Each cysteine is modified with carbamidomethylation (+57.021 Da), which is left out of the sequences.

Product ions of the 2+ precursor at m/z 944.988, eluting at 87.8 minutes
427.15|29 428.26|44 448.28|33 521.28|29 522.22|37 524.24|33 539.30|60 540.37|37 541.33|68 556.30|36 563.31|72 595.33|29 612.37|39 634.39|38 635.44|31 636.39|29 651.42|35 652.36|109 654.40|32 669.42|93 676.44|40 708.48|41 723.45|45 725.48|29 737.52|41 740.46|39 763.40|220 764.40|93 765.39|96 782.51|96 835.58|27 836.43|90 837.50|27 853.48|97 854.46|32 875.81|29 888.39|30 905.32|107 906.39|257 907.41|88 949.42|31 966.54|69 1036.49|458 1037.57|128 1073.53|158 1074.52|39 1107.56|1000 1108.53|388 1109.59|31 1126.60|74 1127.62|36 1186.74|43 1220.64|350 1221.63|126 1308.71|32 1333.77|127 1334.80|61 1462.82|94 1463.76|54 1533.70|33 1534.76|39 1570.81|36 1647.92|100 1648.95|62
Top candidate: IQNAELIALCSLDETAK
Assignment confidence: high
Runners-up: none close
Modifications: only the fixed ones
Calculated monoisotopic mass: 1887.9612 Da
Explained intensity: 81%
Cleavages seen: 13 of 16
Protein's organism: Mesomycoplasma hyopneumoniae
Neutral mass: 1887.961 Da
Order taken from the database: N3-A4, T15-K17
Interpreted peaks:
b4+: 427.15
y4+: 448.28
b5-NH3+: 539.30
b5+: 556.30
y5+: 563.31
b6-H2O+: 651.42
b6-NH3+: 652.36
b6+: 669.42
y6+: 676.44
y7+: 763.40
b7-NH3+: 765.39
b7+: 782.51
b8-H2O+: 835.58
b8-NH3+: 836.43
b8-NH3+ M+1: 837.50
b8+: 853.48
b8+ M+1: 854.46
y16++: 888.39
y8-H2O+: 905.32
y8-NH3+: 906.39
y8-NH3+ M+1: 907.41
b9+: 966.54
y9+: 1036.49
y9+ M+1: 1037.57
y10+: 1107.56
y10+ M+1: 1108.53
b10+: 1126.60
b10+ M+1: 1127.62
y11+: 1220.64
y11+ M+1: 1221.63
b12-H2O+: 1308.71
y12+: 1333.77
y12+ M+1: 1334.80
y13+: 1462.82
y13+ M+1: 1463.76
b14+: 1570.81
y15+: 1647.92
y15+ M+1: 1648.95

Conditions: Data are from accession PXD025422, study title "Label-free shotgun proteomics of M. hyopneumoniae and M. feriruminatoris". Species in the dataset: Mesomycoplasma hyopneumoniae 232 and Mycoplasma feriruminatoris. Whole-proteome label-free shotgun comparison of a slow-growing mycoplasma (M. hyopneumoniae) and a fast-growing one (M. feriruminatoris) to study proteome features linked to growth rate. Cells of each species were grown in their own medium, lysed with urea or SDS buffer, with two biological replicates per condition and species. Sample details: strain: 232; material: cells; medium: Hayflick medium without glucose with 0.5% sodium pyruvate; time: 48 h growth. Cleavage enzyme: trypsin. The instrument in this experiment was LTQ Orbitrap Velos; ions were fragmented by CID. MS2 resolution: low (0.5 m/z tolerance).